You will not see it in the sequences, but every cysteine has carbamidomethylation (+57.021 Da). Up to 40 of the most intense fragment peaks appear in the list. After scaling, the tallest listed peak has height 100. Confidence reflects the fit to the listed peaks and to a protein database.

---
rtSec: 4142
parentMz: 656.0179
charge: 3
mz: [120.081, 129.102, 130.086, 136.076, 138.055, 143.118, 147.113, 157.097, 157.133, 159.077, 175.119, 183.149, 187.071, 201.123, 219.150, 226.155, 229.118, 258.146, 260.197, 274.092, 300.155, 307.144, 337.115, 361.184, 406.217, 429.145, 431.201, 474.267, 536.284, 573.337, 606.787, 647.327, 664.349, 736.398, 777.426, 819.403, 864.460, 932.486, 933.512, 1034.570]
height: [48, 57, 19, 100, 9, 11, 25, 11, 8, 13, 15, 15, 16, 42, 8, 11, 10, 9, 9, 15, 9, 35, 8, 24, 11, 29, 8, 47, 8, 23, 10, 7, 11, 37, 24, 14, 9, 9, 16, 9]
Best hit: KIQNYDGLTGVLQNFQK (very likely, 90%)
Formula: C88H140N24O27
Error: -0.1 ppm
Explained intensity: 44%
Bond coverage: 7 of 16
Neutral mass: 1965.032 Da
Marked peaks:
imm(F) 120.081
y1-H2O 129.102
y1-NH3 130.086
imm(Y) 136.076
y1 147.113
y2-NH3 258.146
y4 536.284
y5 664.349
y6 777.426
b7 819.403
b8 932.486
y8 933.512
y9 1034.570

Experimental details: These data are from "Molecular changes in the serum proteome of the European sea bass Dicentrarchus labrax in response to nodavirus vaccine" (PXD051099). Species: Dicentrarchus labrax. Recorded for this sample: material: blood serum. Digestion protease: trypsin. The data come from Orbitrap Exploris 480.